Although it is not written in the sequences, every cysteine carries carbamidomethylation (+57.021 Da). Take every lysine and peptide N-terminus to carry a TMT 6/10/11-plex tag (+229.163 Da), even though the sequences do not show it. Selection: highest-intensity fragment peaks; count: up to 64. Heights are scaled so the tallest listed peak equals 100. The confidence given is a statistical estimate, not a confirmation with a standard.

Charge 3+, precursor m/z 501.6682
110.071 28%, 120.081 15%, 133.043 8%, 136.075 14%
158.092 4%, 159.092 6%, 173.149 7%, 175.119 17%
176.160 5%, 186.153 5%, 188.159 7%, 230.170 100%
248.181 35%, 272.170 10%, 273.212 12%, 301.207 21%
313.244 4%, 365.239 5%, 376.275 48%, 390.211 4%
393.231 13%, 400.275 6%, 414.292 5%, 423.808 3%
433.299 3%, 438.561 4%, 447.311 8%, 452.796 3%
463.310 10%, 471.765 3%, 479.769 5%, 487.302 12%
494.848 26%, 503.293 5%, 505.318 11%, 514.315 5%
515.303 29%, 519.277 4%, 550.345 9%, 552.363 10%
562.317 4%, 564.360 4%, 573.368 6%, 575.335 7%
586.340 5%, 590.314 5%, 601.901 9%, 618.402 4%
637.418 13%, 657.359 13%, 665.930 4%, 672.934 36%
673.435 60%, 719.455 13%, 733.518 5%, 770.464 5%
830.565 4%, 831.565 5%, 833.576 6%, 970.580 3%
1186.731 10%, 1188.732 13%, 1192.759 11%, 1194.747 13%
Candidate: AVDAALKK, 0.99
Elemental formula: C60[13C]12H126N13[15N]3O17
Bonds covered: 7 of 7
From protein: Kininogen-1 (KNG1, P01042)
Location: 36-43
Organism: Homo sapiens
Observed mass: 1501.983 Da
Order not fixed by the main ion series: none
Peak annotations: 230.170 -> tag ion; 273.212 -> a1; 301.207 -> b1; 376.275 -> y1; 400.275 -> b2; 423.808 -> y3++; 494.848 -> y5++; 515.303 -> b3; 552.363 -> y6++; 564.360 -> b7++; 586.340 -> b4; 601.901 -> y7++; 770.464 -> b6

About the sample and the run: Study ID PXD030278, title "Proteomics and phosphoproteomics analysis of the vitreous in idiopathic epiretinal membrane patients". Sample organism: Homo sapiens. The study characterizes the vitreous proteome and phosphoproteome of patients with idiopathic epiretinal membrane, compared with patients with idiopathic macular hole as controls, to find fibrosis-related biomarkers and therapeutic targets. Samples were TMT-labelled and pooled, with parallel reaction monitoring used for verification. Recorded for this sample: material: vitreous humor. The sample was digested using trypsin. These are HCD spectra acquired on Orbitrap Exploris 480.